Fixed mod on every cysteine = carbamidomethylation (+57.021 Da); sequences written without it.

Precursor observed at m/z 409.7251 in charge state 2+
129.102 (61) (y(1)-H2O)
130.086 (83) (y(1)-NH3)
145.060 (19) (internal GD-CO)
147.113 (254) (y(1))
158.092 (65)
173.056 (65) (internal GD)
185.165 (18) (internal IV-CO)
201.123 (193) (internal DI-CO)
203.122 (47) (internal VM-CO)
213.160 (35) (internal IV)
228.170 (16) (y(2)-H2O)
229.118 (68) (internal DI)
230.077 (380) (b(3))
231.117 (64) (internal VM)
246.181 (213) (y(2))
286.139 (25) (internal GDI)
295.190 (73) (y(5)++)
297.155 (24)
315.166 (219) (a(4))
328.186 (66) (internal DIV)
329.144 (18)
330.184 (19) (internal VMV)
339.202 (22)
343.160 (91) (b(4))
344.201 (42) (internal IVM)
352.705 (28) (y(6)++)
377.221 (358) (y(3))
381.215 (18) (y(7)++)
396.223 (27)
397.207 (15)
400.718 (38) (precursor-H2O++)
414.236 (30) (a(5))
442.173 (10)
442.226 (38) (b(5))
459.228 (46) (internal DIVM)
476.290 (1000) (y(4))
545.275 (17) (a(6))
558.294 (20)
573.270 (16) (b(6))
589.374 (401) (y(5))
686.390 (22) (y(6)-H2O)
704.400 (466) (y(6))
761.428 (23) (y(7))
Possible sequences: {"GGDIVMVK": "99%"}
Modified residues: none | Formula: C35H63N9O11S | Theoretical neutral mass: 817.4368 Da | Mass error: -1.4 ppm | Explained intensity: 96% | From protein: Elongator complex protein 1 (elp1, O59704) | Protein positions: 94-101 | Organism: Schizosaccharomyces pombe | Precursor neutral mass: 817.436 Da | Order not shown by the fragments: none

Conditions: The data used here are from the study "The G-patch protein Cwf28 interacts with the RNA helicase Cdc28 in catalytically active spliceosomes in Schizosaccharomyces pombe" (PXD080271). The analysed material came from Schizosaccharomyces pombe. The sample: strain: h- cwf28-TAP::KanMX4; genotype: Cwf28 C-terminally TAP-tagged; material: tandem affinity purification eluate from cells; treatment: bait: Cwf28-TAP; medium: YE + 5S, 32 °C; extract: tandem affinity purification, tryptic digest. Protease: trypsin. MS instrument: LTQ Orbitrap Elite | fragmentation: HCD.